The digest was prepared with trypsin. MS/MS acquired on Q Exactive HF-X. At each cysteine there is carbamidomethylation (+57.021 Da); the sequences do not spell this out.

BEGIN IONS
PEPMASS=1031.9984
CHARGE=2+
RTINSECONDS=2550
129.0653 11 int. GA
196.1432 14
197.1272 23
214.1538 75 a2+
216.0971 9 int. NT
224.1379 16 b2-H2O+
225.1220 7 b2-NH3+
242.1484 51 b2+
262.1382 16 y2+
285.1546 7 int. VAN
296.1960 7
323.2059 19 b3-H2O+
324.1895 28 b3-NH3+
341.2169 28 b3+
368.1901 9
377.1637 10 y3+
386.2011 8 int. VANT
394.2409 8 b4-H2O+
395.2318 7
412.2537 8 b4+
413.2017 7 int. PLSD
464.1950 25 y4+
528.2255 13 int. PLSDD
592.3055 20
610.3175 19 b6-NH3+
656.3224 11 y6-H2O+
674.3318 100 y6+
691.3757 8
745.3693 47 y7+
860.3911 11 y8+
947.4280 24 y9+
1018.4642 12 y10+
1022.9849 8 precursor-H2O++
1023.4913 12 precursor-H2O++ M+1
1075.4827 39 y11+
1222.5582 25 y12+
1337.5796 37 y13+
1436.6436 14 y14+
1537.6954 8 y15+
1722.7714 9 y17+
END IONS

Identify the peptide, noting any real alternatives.
QIVANTVDFGASDAPLSDDK (almost certain)

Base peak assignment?
m/z 674.3318 is assigned as y6+, that is, the last 6 residues (PLSDDK), charge 1+.

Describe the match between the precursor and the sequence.
The calculated m/z is 1032.0000, so the error is -1.6 ppm.

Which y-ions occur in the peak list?
y2, y3, y4, y6, y7, y8, y9, y10, y11, y12, y13, y14, y15 and y17.

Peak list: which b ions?
b2, b3 and b4.